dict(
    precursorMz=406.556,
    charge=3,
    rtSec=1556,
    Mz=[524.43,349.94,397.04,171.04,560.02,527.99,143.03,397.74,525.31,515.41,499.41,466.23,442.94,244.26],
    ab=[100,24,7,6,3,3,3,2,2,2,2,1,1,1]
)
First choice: VAPQKDLGFDK (90%)
Elemental formula: C55H88N14O17
Observed mass: 1216.646 Da
Peaks accounted for: 143.03 is a2; 171.04 is b2; 349.94 is y9^3+; 466.23 is y4; 515.41 is y9-H2O^2+; 524.43 is y9^2+ or b5; 560.02 is y10^2+

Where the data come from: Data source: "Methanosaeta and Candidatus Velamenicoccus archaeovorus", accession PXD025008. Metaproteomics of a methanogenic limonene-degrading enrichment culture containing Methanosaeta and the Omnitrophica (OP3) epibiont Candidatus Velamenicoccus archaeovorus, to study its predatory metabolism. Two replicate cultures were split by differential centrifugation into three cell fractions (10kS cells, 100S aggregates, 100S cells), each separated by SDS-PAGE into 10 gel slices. Experimental condition: run type: fraction series; organism: Methanosaeta and Candidatus Velamenicoccus archaeovorus (enrichment culture); material: cells; medium: methanogenic medium with limonene as carbon source; extract: 10 000 S pellet (10kS cells); fraction: gel slice 10. The proteins had been digested by trypsin. The measurements used LTQ Orbitrap Velos as the mass spectrometer and CID for fragmentation. Fragment m/z values are accurate only to about 0.5.